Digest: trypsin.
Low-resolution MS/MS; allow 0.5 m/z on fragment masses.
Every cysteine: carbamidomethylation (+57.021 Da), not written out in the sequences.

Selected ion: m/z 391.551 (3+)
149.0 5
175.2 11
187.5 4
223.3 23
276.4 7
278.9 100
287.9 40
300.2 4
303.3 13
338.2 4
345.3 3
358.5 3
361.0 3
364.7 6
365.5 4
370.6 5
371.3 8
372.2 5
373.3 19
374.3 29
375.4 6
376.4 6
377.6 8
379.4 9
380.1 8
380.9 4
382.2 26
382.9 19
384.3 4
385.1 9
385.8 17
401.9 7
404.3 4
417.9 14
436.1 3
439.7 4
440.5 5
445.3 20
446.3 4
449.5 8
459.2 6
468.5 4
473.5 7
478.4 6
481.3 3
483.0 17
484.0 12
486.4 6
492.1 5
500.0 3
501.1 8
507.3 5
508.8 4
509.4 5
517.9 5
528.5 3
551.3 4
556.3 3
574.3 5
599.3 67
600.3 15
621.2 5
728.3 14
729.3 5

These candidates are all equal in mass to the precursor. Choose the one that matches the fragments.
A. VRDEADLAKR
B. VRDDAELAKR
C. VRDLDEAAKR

C, sequence VRDLDEAAKR. In terms of matched b and y ions, the counts are 9 for A, 11 for B and 19 for C.

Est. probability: 0.99
Labelled peaks: 175.2 is y_1 | 223.3 is y_4^2 | 278.9 is y_5-H2O^2 | 287.9 is y_5^2 | 303.3 is y_2 | 345.3 is y_6^2 | 371.3 is b_3 | 374.3 is y_3 | 375.4 is y_3+i | 385.8 is parent-H2O^3 | 401.9 is y_7^2 | 445.3 is y_4 | 446.3 is y_4+i | 574.3 is y_5 | 599.3 is b_5 | 600.3 is b_5+i | 728.3 is b_6 | 729.3 is b_6+i